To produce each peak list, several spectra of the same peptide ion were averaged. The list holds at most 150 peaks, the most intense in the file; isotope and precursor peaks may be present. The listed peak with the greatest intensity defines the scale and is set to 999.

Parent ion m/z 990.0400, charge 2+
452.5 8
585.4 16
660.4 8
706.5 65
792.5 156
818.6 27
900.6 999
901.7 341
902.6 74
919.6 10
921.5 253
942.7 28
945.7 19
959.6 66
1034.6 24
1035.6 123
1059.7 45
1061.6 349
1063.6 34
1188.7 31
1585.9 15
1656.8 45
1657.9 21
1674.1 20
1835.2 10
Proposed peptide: [+304.2054]-AEMGVEGTPPPASK[+304.2054], probability 0.90
Modified residues: an iTRAQ 8-plex tag on the N-terminus and an iTRAQ 8-plex tag on K14; Theoretical neutral mass: 1978.0655 Da; Source protein: Heat shock factor-binding protein (HSBP, Q8GW48)
Annotation:
* 706.5 = y(4)
* 900.6 = y(6)
* 792.5 = b(5)
* 921.5 = b(6)
* 1585.9 = y(13)-H2O
* 1061.6 = b(8)-H2O
* 901.7 = y(6) isotope

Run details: Species: Arabidopsis thaliana. Fragmentation = CID. Fragment masses are of low resolution, good to about 0.5 m/z.